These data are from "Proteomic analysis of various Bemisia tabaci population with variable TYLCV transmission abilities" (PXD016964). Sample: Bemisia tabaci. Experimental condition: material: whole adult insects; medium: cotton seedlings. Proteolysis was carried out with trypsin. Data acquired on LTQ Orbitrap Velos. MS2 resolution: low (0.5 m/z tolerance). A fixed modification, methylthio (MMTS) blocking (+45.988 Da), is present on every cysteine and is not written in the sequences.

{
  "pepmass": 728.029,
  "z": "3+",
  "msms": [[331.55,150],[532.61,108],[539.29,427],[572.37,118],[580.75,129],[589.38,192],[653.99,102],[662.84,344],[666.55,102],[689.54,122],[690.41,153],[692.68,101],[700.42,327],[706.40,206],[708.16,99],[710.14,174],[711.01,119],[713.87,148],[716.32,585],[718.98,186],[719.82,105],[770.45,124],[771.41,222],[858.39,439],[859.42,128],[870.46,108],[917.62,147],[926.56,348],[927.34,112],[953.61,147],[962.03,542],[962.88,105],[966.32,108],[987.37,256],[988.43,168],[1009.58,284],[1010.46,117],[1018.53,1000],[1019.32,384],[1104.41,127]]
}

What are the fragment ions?
572.37 -> y5, 700.42 -> y6 +Q, 771.41 -> y7 +A, 858.39 -> y8 +S, 987.37 -> y9 +E, 662.84 -> b11++, 706.40 -> b12++ +S, 926.56 -> b16++, 962.03 -> b17++ +A, 1018.53 -> b18++ +I, 589.38 -> b10-H2O++, 1009.58 -> b18-H2O++, 859.42 -> y8 isotope, 988.43 -> y9 isotope

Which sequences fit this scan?
QDYKEGEMTLESAQQLAIK (prob. 99%)

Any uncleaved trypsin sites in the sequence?
missed=1; after K4.